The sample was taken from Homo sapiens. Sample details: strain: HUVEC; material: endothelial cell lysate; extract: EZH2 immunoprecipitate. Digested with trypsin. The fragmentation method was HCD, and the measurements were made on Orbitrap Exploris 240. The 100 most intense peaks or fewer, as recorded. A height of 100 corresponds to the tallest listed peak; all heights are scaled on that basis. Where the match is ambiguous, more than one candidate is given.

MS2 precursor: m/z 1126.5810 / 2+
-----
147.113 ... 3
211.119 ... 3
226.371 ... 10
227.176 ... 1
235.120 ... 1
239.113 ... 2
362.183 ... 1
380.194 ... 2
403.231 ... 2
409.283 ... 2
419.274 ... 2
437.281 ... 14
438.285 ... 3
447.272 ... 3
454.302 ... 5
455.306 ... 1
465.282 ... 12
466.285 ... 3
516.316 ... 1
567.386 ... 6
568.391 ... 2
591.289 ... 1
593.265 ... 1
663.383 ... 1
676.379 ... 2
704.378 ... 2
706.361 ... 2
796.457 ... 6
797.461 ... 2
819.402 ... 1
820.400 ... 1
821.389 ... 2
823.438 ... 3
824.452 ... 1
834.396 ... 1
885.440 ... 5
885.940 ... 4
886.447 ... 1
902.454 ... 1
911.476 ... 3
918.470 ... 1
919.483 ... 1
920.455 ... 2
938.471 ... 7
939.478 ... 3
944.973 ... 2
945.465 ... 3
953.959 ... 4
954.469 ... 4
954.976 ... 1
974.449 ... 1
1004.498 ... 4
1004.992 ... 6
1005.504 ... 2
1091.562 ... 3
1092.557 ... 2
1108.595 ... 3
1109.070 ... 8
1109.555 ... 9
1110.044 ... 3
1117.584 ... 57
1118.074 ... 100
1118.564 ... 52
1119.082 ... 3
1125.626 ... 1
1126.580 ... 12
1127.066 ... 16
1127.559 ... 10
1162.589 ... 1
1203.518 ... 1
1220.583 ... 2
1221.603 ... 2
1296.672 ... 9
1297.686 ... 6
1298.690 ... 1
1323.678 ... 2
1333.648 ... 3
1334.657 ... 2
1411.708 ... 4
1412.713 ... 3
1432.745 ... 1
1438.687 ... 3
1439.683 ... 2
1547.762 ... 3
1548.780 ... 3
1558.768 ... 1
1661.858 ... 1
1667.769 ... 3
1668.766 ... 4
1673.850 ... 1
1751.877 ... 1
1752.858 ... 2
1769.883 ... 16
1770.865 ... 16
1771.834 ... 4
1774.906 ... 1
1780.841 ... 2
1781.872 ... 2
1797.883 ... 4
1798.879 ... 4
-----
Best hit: [+27.9949]-LGEHNIKVLEGNEQFINAAK
Chance of being right: 0.35
Neutral mass: 2251.147 Da
Peak labels:
147.11 → y1
403.23 → y4
516.32 → y5
663.38 → y6
1091.56 → y10
1092.56 → y10 M+1
1117.58 → parent-18(2+)
1118.07 → parent-17(2+)
1220.58 → y11
1432.75 → y13